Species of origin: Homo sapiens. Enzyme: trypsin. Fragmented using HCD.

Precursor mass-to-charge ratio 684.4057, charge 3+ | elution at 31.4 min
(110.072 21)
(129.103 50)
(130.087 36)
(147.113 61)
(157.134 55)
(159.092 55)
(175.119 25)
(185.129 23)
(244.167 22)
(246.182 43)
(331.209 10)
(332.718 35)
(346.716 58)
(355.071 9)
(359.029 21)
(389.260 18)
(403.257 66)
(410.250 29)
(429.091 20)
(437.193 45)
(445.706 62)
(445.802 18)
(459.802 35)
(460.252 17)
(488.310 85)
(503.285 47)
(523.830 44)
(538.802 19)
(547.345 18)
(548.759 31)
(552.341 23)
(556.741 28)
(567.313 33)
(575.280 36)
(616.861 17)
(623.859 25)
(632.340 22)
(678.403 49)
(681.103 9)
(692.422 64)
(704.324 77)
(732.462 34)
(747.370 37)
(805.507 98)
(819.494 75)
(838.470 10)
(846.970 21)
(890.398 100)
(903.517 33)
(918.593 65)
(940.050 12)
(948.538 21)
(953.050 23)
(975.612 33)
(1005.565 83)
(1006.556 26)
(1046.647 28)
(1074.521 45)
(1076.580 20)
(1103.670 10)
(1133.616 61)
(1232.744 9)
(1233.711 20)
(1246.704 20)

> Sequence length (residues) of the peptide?
Peptide length = 20 residues.

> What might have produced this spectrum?
ATHRLLLLGAGESGKSTIVK
Confidence: high
Competing matches: none found

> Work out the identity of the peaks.
110.072 [imm H] | 129.103 [y1-18] | 130.087 [y1-17] | 147.113 [y1] | 246.182 [y2] | 346.716 [b6^2] | 403.257 [b7^2] | 410.250 [y8^2] | 459.802 [b8^2] | 488.310 [b9^2] | 503.285 [y10^2] | 523.830 [b10^2] | 538.802 [y11^2] | 547.345 [y5] | 552.341 [b11^2] | 567.313 [y12^2] | 616.861 [b12^2] | 623.859 [y13^2] | 678.403 [parent-18^3] | 692.422 [b6] | 732.462 [y7] | 805.507 [b7] | 819.494 [y8] | 838.470 [b17-17^2] | 846.970 [b17^2] | 903.517 [b18^2] | 918.593 [b8] | 940.050 [y18^2] | 948.538 [y9] | 953.050 [b19^2] | 975.612 [b9] | 1005.565 [y10] | 1046.647 [b10] | 1103.670 [b11] | 1133.616 [y12] | 1246.704 [y13]

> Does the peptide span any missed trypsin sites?
2 (after R4 and K15).